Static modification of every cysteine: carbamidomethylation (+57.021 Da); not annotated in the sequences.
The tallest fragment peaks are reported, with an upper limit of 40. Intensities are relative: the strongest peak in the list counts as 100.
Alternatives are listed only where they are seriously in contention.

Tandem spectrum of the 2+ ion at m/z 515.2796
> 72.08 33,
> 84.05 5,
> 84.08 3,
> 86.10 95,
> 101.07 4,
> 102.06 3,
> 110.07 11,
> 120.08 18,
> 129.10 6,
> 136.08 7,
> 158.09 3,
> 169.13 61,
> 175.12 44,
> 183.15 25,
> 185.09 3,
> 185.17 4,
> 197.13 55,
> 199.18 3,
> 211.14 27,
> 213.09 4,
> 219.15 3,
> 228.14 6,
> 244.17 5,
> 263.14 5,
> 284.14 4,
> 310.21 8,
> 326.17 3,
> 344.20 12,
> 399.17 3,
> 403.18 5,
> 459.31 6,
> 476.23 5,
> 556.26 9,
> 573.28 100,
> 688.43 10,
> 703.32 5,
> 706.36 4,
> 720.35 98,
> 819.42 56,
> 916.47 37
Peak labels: 175.12 is y1 +R | 476.23 is y3 +WD | 573.28 is y4 +P | 720.35 is y5 +F | 819.42 is y6 +V | 916.47 is y7 +P | 211.14 is b2 +LP | 310.21 is b3 +V | 158.09 is y1-NH3 | 556.26 is y4-NH3 | 703.32 is y5-NH3 | 183.15 is a2 | 169.13 is int(PV-CO) | 197.13 is int(PV) | 284.14 is int(PW) | 344.20 is int(PVF) | 399.17 is int(PWD) | 72.08 is imm. V | 86.10 is imm. L/I | 120.08 is imm. F
Peptide call: LPVFPWDR (firm)
Matched intensity: 87%
Bonds covered: 6 of 7
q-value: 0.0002
Measured neutral mass: 1028.545 Da

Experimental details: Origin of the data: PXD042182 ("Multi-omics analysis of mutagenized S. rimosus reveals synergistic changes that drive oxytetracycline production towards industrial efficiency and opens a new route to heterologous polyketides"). Organism of origin: Streptomyces rimosus subsp. rimosus. Experimental condition: material: cells. For digestion, trypsin was used. Instrument: Q Exactive HF. Where isotope peaks gave a fragment's charge, it was converted to its singly charged m/z.